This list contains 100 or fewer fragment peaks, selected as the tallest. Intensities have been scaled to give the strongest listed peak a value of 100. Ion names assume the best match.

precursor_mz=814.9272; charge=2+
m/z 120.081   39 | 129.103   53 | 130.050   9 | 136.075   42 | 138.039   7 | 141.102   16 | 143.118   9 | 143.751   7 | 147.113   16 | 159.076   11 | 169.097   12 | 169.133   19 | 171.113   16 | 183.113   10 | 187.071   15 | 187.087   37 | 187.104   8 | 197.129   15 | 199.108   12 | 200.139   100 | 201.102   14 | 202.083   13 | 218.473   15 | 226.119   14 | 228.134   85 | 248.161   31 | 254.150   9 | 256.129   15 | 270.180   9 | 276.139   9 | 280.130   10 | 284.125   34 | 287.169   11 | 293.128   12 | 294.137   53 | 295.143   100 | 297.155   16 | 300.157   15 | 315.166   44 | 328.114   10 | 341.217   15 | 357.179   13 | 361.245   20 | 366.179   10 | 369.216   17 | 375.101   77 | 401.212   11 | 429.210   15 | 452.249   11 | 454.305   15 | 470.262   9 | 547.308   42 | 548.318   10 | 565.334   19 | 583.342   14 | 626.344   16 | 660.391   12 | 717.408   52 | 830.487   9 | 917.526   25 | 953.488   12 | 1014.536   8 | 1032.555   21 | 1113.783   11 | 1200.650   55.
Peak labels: 147.113 = y(1) +K, 248.161 = y(2) +T, 361.245 = y(3) +L, 547.308 = y(5) +GE, 660.391 = y(6) +L, 717.408 = y(7) +G, 830.487 = y(8) +L, 917.526 = y(9) +S, 1032.555 = y(10) +D, 1200.650 = y(12) +PA, 228.134 = b(2) +K(fo)A, 315.166 = b(3) +S, 429.210 = b(4) +N, 1014.536 = y(10)-18, 297.155 = b(3)-18, 129.103 = a(1), 200.139 = a(2), 287.169 = a(3), 401.212 = a(4), 141.102 = internal PA-28, 143.118 = internal LG-28, 159.076 = internal AS, 169.097 = internal PA, 171.113 = internal LG, 187.071 = internal AD, 202.083 = internal SN, 284.125 = internal PAD, 300.157 = internal LGE, 341.217 = internal LGLG, 357.179 = internal GLGE
Interpretation: K(fo)ASNPADSLGLGELTK (0.90)
Elemental formula: C69H117N19O26
Theoretical neutral mass: 1627.8417 Da
Intensity explained: 53%
Backbone bonds with an ion: 12 of 15
Residues whose order the peaks leave open: K1-A2, P5-A6, G12-E13

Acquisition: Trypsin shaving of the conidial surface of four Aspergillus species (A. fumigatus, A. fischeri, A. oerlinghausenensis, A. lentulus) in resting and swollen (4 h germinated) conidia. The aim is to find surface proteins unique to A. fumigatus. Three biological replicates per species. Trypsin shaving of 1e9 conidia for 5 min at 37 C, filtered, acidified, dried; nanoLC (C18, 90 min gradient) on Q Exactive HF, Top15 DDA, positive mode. Conditions of this sample: material: conidial surface peptides (trypsin shaving); medium: potato dextrose agar. Proteolytic enzyme: trypsin. Instrument used: Q Exactive HF.